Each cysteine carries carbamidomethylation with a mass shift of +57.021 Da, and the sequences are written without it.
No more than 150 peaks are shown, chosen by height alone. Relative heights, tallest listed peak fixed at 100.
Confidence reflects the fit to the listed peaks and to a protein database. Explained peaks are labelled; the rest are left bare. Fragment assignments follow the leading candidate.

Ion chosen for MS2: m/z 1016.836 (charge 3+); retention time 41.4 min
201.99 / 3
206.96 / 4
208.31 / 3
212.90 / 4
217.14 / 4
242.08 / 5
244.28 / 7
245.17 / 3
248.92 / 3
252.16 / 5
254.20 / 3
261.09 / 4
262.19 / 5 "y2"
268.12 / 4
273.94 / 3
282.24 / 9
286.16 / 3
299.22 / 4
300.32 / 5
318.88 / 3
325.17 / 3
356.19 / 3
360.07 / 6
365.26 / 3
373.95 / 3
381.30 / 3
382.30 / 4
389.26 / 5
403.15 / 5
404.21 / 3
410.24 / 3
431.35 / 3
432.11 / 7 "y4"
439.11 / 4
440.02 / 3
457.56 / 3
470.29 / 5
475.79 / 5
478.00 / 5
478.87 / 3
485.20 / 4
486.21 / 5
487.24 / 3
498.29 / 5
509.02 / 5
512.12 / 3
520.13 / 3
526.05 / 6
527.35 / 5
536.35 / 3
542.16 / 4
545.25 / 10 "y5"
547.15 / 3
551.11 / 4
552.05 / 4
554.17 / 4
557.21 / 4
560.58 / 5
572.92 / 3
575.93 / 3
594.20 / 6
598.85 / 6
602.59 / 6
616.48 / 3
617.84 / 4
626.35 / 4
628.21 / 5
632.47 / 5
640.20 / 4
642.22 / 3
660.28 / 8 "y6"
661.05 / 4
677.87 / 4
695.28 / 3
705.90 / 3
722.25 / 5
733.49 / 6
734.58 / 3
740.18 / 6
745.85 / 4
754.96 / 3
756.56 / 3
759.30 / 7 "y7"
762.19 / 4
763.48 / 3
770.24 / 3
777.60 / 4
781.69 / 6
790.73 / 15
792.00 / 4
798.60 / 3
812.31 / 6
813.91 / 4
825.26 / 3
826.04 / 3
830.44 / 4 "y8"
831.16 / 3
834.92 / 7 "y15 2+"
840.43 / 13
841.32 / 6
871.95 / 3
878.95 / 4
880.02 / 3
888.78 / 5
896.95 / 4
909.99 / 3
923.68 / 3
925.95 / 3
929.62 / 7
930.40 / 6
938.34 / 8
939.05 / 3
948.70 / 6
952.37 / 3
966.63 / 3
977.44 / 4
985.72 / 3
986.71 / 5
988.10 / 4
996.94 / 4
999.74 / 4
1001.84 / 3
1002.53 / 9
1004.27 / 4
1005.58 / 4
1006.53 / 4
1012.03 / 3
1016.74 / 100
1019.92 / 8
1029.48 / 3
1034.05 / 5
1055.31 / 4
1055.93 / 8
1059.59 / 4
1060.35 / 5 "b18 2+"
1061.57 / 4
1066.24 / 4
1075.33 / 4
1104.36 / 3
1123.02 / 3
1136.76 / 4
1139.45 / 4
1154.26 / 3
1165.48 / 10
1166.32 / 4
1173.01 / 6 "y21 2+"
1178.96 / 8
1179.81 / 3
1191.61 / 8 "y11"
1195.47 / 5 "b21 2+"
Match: [-17.0265]-QEKPHTHYAGFTPEHNYVVAVDLGIDK
Probability correct: 99%
Modified residues: cyclisation to pyroglutamate on the N-terminus | Formula: C139H202N36O42 | Calculated monoisotopic mass: 3047.4777 Da | Intensity explained: 10% | Bonds covered: 10 of 26 | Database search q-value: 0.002 | From protein: 6-phosphogluconolactonase (pgl, O34499) | Protein positions: 143-169 | Taxon: Bacillus subtilis | Stretches of unproven order: Q1-T6, H7-T12, P13-N16, Y17-V18, G24-I25, D26-K27

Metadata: Sample origin: Bacillus subtilis subsp. subtilis NCIB 3610 = ATCC 6051 = DSM 10. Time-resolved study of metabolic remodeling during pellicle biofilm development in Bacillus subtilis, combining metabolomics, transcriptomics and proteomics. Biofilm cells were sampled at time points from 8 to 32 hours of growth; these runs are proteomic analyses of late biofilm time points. The sample: strain: NCIB 3610; material: pellicle biofilm cells; time: 32 h. The digestion used trypsin. Precursor fragmentation: HCD. Fragments were measured at unit resolution, so match them within 0.5 m/z.